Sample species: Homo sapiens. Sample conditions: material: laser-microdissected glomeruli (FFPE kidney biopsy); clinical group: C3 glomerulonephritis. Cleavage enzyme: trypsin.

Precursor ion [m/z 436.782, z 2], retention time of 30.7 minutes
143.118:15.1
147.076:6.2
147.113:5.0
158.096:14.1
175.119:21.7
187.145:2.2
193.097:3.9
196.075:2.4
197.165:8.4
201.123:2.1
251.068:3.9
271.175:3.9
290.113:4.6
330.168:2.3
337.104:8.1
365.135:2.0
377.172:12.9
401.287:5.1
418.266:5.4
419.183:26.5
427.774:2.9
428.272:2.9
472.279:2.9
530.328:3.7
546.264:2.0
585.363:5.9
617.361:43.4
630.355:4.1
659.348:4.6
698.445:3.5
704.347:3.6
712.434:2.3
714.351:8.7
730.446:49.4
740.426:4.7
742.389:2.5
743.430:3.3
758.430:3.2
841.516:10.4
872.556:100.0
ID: TLKEILR 0.85
Mods: none; Share of listed intensity explained: 37%; Cleavages seen: 4 of 6; Order not shown by the fragments: T1-K3
Ion assignments: 175.119 -> y1, 187.145 -> a2, 271.175 -> y2-NH3, 401.287 -> y3, 427.774 -> prec-H2O++, 428.272 -> prec-NH3++, 472.279 -> b4, 530.328 -> y4, 585.363 -> b5, 698.445 -> b6, 872.556 -> prec